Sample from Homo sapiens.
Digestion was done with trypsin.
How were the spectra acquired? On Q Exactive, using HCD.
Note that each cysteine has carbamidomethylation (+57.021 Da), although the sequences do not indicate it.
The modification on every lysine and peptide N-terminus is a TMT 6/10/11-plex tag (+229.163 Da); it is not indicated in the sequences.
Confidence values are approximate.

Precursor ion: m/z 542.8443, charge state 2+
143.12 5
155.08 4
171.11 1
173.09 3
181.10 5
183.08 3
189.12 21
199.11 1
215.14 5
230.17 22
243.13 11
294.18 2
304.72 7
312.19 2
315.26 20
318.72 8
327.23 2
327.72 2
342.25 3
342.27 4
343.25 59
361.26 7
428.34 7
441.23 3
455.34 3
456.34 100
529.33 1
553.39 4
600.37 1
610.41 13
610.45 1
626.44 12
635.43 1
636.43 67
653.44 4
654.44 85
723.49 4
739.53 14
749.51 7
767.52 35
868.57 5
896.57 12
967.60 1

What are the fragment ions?
y2-H2O: 171.11
internal PT-H2O: 181.10
y2: 189.12
internal PT: 199.11
internal TL: 215.14
intact tag: 230.17
internal LE: 243.13
internal LPT-H2O: 294.18
internal LPT: 312.19
a1: 315.26
b1: 343.25
a2: 428.34
internal PTLE: 441.23
b2: 456.34
b3: 553.39
a4: 626.44
b4-H2O: 636.43
b4: 654.44
a5: 739.53
b5-H2O: 749.51
b5: 767.52
a6: 868.57
b6: 896.57
b7: 967.60

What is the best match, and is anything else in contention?
ILPTLEAV
Chance of being right: 99%
Not ruled out: nothing close

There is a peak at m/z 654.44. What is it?
The peak at m/z 654.44 belongs to b4, i.e. the first 4 residues (ILPT), charge 1+.

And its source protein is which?
Interleukin enhancer-binding factor 2 (ILF2, Q12905), residues 128 to 135.

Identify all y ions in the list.
y2.

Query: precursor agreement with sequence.
Theory gives m/z 542.8444; the error is then -0.2 ppm.